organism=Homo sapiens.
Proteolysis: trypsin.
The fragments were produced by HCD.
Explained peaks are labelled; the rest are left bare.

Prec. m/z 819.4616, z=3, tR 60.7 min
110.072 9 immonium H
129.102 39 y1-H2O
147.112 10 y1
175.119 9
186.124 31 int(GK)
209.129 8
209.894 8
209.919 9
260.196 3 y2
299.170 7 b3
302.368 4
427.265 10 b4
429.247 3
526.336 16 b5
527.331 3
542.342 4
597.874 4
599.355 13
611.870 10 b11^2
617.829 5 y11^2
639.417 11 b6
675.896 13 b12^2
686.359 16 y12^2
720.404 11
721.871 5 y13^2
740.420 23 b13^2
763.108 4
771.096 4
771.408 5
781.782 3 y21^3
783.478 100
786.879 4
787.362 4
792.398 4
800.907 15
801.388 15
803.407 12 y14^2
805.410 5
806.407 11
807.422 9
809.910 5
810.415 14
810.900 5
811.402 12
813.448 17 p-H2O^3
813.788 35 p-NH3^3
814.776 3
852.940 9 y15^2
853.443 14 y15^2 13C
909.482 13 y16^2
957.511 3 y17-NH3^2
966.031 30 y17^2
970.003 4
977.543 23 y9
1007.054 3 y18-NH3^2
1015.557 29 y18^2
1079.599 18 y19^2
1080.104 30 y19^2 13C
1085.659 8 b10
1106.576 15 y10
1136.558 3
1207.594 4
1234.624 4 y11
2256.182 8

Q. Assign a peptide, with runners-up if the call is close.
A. {"(+42.01)-AGKKVLIVYAHQEPKSFNGSLK": 0.99}